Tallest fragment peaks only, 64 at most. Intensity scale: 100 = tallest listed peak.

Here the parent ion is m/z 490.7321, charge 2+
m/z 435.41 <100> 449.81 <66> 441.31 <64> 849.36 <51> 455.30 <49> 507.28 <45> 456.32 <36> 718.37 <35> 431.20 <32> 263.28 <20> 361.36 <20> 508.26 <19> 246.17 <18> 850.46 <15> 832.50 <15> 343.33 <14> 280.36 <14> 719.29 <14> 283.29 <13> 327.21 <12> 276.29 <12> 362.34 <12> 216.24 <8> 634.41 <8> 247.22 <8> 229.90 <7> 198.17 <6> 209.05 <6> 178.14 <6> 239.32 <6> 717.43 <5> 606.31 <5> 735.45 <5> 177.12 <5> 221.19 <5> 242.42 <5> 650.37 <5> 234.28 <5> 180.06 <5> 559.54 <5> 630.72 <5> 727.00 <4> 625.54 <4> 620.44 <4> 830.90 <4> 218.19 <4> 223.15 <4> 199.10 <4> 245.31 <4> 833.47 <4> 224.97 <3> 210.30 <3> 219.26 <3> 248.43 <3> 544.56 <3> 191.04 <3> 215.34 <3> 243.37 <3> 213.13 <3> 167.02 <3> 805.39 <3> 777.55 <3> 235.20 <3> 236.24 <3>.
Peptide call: NMDLPFML
How sure: very strong
PTMs: none
Elemental formula: C44H69N9O12S2
Monoisotopic mass: 979.4507 Da
Precursor error: -1.1 ppm
Matched intensity: 30%
Bonds covered: 5 of 7
Protein match: Radial spoke head protein 9 homolog (Rsph9, Q9D9V4)
Residues: 269-276
Measured neutral mass: 979.450 Da
Stretches of unproven order: N1-M2, P5-F6
Ion assignments:
a2: 218.19
b2: 246.17
y2: 263.28
b3: 361.36
y4: 507.28
y4 iso1: 508.26
y5: 620.44
y6-H2O: 717.43
b6: 718.37
b6 iso1: 719.29
y6: 735.45
b7: 849.36
b7 iso1: 850.46

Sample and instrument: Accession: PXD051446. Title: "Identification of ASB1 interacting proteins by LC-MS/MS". The sample analysed here came from Mus musculus. Conditions of this sample: material: testis; treatment: anti-ASB1 immunoprecipitation; extract: immunoprecipitate, in-gel tryptic digest. Proteins were digested with trypsin. These spectra were measured on LTQ Orbitrap Velos. The fragment scans are low resolution (about ±0.5 m/z).